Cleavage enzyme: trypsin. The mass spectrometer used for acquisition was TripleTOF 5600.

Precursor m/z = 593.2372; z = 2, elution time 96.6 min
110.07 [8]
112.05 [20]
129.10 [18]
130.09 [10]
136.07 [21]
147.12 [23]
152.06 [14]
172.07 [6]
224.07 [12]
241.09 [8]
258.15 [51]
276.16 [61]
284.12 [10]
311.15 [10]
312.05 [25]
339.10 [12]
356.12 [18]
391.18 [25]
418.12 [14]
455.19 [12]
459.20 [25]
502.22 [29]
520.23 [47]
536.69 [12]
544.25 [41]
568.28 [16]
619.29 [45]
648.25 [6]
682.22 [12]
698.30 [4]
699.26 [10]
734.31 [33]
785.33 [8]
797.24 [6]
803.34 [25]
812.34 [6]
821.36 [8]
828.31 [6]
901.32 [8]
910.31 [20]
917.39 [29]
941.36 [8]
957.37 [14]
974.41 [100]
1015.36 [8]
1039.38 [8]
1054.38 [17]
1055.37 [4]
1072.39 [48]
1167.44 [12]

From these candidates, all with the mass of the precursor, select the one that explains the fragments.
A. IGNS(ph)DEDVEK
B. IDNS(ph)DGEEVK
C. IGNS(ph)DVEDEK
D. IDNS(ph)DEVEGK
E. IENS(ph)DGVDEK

C = IGNS(ph)DVEDEK.

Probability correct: 99%
Matched peaks: 129.10 = y1-H2O | 130.09 = y1-NH3 | 147.12 = y1 | 172.07 = int. GN | 258.15 = y2-H2O | 276.16 = y2 | 391.18 = y3 | 459.20 = y8-H3PO4 2+ | 502.22 = y4-H2O | 520.23 = y4 | 536.69 = y9 2+ | 544.25 = precursor-H3PO4 2+ | 568.28 = b6-H3PO4 | 619.29 = y5 | 648.25 = b6-H2O | 734.31 = y6 | 803.34 = y7-H3PO4 | 812.34 = b8-H3PO4 | 901.32 = y7 | 910.31 = b8 | 917.39 = y8-H3PO4 | 974.41 = y9-H3PO4 | 1015.36 = y8 | 1039.38 = b9 | 1054.38 = y9-H2O | 1055.37 = y9-NH3 | 1072.39 = y9